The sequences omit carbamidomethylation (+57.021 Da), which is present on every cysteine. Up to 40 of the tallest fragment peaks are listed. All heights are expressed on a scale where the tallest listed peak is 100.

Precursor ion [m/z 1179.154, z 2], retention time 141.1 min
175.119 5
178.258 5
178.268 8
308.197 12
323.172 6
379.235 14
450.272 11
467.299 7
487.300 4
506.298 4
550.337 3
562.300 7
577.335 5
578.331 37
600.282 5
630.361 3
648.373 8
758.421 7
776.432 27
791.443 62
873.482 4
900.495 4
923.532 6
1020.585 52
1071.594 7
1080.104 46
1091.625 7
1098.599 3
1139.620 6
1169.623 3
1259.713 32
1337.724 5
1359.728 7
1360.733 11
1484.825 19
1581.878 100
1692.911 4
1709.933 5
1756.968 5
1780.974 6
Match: PTPPIAAQPPQPAAPPPIEAAGLR (prob. 99%)
Modified residues: none
Elemental formula: C108H173N29O30
Explained intensity: 89%
Backbone bonds with an ion: 12 of 23
Precursor neutral mass: 2356.293 Da
Fragment matches:
175.119 5 y1
178.258 5 ?
178.268 8 ?
308.197 12 internal-PPI
323.172 6 internal-QPP
379.235 14 internal-PPIA
450.272 11 internal-PPIAA
467.299 7 ?
487.300 4 y5
506.298 4 b5
550.337 3 ?
562.300 7 internal-PPQPAA
577.335 5 b6
578.331 37 internal-PPIAAQ
600.282 5 ?
630.361 3 y13++
648.373 8 b7
758.421 7 b8-H2O
776.432 27 b8
791.443 62 y16++
873.482 4 b9
900.495 4 ?
923.532 6 y9
1020.585 52 y10
1071.594 7 y22-NH3++
1080.104 46 y22++
1091.625 7 y11
1098.599 3 b11
1139.620 6 ?
1169.623 3 ?
1259.713 32 y13
1337.724 5 b14
1359.728 7 ?
1360.733 11 ?
1484.825 19 y15
1581.878 100 y16
1692.911 4 y17-NH3
1709.933 5 y17
1756.968 5 ?
1780.974 6 y18

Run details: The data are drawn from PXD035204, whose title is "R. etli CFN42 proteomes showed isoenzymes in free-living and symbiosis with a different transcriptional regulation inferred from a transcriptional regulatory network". Sample organism: Rhizobium etli CFN 42. Cleavage enzyme: trypsin. Note that the data were acquired on LTQ with HCD fragmentation.